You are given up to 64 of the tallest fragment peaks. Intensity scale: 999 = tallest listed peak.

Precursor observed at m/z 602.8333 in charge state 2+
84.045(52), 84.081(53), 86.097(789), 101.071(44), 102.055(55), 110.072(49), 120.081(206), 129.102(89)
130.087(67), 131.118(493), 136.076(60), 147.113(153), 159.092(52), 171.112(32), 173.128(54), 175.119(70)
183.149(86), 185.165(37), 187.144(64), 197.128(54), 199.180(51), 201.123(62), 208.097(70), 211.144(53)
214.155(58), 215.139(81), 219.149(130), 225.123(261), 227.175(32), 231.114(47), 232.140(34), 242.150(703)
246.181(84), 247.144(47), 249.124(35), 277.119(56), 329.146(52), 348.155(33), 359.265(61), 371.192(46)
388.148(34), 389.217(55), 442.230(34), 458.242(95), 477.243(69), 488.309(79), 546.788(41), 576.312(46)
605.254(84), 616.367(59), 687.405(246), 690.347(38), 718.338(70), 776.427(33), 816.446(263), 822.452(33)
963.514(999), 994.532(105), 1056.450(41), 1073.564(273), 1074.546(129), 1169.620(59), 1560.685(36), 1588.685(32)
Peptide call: LQFEAQEIVK
Probability: 99%
Competing matches: none
Mods: none
Chemical formula: C55H89N13O17
Precursor mass error: +1.7 ppm
Intensity explained: 67%
Backbone bonds with an ion: 8 of 9
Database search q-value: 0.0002
Peak identities: y_1 at 147.113; y_2 at 246.181; y_3 at 359.265; y_4 at 488.309; y_5 at 616.367; y_6 at 687.405; y_7 at 816.446; y_8 at 963.514; b_2 at 242.150; b_3 at 389.217; y_1-H2O at 129.102; y_1-NH3 at 130.087; y_9-H2O at 1073.564; y_9-NH3 at 1074.546; b_2-NH3 at 225.123; a_2 at 214.155; internal FE-CO at 249.124; internal FE at 277.119; internal EAQ at 329.146; internal FEA at 348.155; internal QEI at 371.192; internal AQEI at 442.230; imm(E-H2O) at 84.045; imm(K-NH3) at 84.081; imm(L/I) at 86.097; imm(Q) at 101.071; imm(E) at 102.055; imm(F) at 120.081

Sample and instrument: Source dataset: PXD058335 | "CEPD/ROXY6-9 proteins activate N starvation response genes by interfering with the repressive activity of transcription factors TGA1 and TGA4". Organism of origin: Arabidopsis thaliana. Experimental condition: strain: Col-0; material: root; treatment: biotin 150 µM, 1 h; extract: streptavidin pull-down of biotinylated proteins. Peptides were generated by digestion with trypsin. MS/MS acquired on Q Exactive HF. Note that fragments of known charge are reported as if singly charged.